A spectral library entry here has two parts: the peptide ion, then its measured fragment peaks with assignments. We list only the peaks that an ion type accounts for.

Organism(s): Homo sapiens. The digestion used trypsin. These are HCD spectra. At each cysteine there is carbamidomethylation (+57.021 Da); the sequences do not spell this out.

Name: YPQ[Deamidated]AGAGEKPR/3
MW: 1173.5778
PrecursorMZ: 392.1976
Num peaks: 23
136.076 999 immonium Y
175.119 41 y1
199.108 163 PQ[Deamidated]-CO internal
227.102 207 PQ[Deamidated] internal
233.128 145 a2
254.161 33 y2-H2O
261.123 74 b2
272.171 180 y2
298.139 82 PQ[Deamidated]A internal
337.846 27 y10^3
355.162 23 PQ[Deamidated]AG internal
357.699 26 y7^2
400.267 124 y3
426.200 34 PQ[Deamidated]AGA internal
448.733 78 y9-H2O^2
457.738 76 y9^2
506.265 200 y10^2
529.310 38 y4
586.331 167 y5
657.366 42 y6
714.389 141 y7
785.426 203 y8
914.469 38 y9
Assignment confidence: confident